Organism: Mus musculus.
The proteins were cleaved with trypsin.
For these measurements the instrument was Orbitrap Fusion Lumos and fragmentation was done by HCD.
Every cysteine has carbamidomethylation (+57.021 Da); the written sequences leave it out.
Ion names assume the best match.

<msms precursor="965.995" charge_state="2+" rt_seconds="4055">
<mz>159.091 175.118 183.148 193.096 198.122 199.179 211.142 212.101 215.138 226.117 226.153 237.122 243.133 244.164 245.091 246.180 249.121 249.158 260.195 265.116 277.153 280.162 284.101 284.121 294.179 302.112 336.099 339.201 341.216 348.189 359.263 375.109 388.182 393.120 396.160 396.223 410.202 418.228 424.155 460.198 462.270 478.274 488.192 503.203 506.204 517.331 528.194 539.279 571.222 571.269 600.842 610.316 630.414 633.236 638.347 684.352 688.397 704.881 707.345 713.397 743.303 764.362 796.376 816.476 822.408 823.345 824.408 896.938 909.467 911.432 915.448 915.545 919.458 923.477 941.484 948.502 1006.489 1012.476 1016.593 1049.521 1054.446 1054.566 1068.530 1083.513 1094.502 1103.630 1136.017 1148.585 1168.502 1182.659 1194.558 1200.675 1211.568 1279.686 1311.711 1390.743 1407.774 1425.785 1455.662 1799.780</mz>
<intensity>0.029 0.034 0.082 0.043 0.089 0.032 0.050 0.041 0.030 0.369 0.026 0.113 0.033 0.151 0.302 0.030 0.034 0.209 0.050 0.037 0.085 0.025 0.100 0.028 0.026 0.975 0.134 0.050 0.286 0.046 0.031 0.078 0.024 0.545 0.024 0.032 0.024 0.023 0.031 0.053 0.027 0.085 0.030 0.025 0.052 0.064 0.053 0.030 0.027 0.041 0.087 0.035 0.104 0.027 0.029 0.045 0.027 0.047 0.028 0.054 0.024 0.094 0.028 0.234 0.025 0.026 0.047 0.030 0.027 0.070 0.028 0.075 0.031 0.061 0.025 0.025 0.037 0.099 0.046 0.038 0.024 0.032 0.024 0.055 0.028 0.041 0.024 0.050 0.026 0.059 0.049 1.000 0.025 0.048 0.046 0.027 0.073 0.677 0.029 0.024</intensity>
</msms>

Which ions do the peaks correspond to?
{"internal-LP-CO": 183.15, "internal-PQ-CO": 198.12, "internal-LP": 211.14, "internal-EL-CO": 215.14, "internal-PQ": 226.12, "internal-EL": 243.13, "y(2)+": 260.20, "b(2)+": 336.10, "internal-LPQ": 339.20, "y(3)+": 359.26, "b(3)-H2O+": 375.11, "b(3)+": 393.12, "internal-GLPQ": 396.22, "internal-PQPS": 410.20, "b(4)-H2O+": 488.19, "b(4)+": 506.20, "y(5)+": 517.33, "internal-PSTVGE": 571.27, "y(12)++": 600.84, "internal-PQPSTV": 610.32, "y(6)+": 630.41, "y(14)-NH3++": 704.88, "y(14)++": 713.40, "y(8)+": 816.48, "y(9)+": 915.55, "y(10)+": 1016.59, "y(11)+": 1103.63, "y(12)-H2O+": 1182.66, "y(12)+": 1200.68, "y(13)-NH3+": 1311.71, "y(14)-H2O+": 1407.77, "y(14)+": 1425.79}

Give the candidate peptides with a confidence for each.
(fo)-FCGLPQPSTVGELGTVLK (confidence 90%)

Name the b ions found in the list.
b2, b3 and b4.

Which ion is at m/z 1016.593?
The peak at m/z 1016.593 is the ion y(10)+, which here means the last 10 residues (TVGELGTVLK), charge 1+.

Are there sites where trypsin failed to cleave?
Missed sites: 0.

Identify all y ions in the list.
y2, y3, y5, y6, y8, y9, y10, y11, y12 and y14.